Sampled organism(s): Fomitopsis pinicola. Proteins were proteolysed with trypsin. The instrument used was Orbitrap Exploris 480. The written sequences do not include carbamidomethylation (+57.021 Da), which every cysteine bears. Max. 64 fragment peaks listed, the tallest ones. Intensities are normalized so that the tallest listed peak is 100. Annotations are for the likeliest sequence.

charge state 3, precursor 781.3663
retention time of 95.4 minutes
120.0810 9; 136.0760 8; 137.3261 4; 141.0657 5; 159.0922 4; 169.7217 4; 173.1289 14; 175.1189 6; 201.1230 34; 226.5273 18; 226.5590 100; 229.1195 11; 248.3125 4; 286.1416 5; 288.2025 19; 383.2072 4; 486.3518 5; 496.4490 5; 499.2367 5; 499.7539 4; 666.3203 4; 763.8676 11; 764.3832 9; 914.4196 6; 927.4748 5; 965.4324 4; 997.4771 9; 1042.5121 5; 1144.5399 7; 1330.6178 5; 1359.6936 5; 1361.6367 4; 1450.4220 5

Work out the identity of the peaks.
175.1189 is y1+ +R; 288.2025 is y2+ +I; 997.4771 is y8+; 499.2367 is y8++; 1144.5399 is y9+ +F; 1330.6178 is y10+ +W; 763.8676 is y12++ +PV; 914.4196 is y14++ +WD; 229.1195 is b2+ +DI; 286.1416 is b3+ +G; 201.1230 is a2+; 383.2072 is int. PVW; 120.0810 is F immonium; 159.0922 is W immonium

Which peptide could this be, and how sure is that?
DIGTQWDPVWFHDINDDIR
Match confidence: high

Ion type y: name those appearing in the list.
y1, y2, y8, y9, y10, y12 and y14.

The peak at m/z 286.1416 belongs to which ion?
Ion b3+ is the peak at m/z 286.1416: the first 3 residues (DIG), charge 1+.

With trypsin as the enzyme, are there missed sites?
None were missed.

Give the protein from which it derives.
FAD/NAD-binding domain-containing protein (FOMPIDRAFT_151478, S8FJK7, Fomitopsis schrenkii), residues 399 to 417.